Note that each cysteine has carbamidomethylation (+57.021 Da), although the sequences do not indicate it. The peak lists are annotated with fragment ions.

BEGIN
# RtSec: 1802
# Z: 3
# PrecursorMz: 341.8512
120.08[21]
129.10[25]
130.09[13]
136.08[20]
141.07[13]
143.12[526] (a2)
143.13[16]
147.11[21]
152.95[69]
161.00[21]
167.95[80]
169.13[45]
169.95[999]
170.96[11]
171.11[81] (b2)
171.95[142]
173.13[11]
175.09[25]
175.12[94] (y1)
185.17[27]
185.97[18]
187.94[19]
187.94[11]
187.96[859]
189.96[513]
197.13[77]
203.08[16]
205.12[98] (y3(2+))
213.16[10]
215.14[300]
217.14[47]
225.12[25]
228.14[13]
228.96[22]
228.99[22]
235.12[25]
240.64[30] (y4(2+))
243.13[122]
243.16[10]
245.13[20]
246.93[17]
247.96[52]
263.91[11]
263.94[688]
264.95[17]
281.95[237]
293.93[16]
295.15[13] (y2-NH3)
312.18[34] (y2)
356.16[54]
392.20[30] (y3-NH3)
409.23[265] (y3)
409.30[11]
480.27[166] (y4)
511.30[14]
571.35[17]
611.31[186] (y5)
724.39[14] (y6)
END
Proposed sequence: GLELMAPHR
Match confidence: 99%
Modifications: none
Molecular formula: C44H74N14O12S
Monoisotopic mass: 1022.5331 Da
Mass error: -1.3 ppm
Cleavages seen: 7 of 8
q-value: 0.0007
Measured neutral mass: 1022.532 Da
Residues whose order the peaks leave open: G1-L2

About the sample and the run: Digestion was done with trypsin. Fragmentation was carried out by HCD, with Orbitrap Exploris 480 as the instrument.